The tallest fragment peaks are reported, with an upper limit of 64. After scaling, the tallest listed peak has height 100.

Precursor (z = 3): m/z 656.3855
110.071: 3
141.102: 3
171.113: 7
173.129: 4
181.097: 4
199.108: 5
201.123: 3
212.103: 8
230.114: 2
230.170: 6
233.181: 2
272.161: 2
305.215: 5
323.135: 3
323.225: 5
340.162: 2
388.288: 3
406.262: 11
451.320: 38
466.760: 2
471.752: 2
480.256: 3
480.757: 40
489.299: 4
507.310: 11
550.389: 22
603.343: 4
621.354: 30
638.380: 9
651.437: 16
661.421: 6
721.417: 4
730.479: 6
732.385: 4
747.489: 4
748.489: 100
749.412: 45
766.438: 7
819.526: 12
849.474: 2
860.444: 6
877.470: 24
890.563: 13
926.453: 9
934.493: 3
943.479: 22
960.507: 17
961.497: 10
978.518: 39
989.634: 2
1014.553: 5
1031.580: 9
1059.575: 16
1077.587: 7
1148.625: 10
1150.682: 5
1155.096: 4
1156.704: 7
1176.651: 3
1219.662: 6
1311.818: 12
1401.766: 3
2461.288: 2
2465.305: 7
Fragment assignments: 171.11 int VA; 173.13 int TV-CO; 181.10 int PT-H2O; 199.11 int PT; 201.12 int TV; 212.10 int QT-H2O; 230.11 int QT; 272.16 int TVA; 305.22 whole tag; 406.26 b1; 451.32 y1; 489.30 b2-H2O; 507.31 b2; 550.39 y2; 603.34 b3-H2O; 621.35 b3; 651.44 y3; 721.42 a4; 730.48 y4-H2O; 732.39 b4-NH3; 748.49 y4; 749.41 b4; 819.53 y5; 849.47 a5; 860.44 b5-NH3; 877.47 b5; 890.56 y6; 960.51 b6-H2O; 961.50 b6-NH3; 978.52 b6; 989.63 y7; 1059.58 b7-H2O; 1077.59 b7; 1148.63 b8; 1219.66 b9
Call: (+304.21)-TTNQQTVAAPTVK(+304.21)
Estimated confidence: 99%
PTMs: a TMTpro tag on the N-terminus and a TMTpro tag on K13
Chemical formula: C73[13C]14H149N19[15N]4O27
Mass error: +0.1 ppm
Share of listed intensity explained: 72%
Order not fixed by the main ion series: none

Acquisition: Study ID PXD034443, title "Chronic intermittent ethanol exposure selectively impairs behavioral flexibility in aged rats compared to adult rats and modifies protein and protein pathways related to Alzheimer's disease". The biological material was derived from Rattus norvegicus. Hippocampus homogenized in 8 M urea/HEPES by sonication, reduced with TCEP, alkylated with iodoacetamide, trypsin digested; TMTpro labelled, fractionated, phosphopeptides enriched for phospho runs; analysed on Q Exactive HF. Experimental condition: material: hippocampus; time: young adult (8 weeks old at start); tmt mix: ethanol gavage and water gavage rats; fraction: 5. Proteins were proteolysed with trypsin. The mass spectrometer used for acquisition was Q Exactive HF.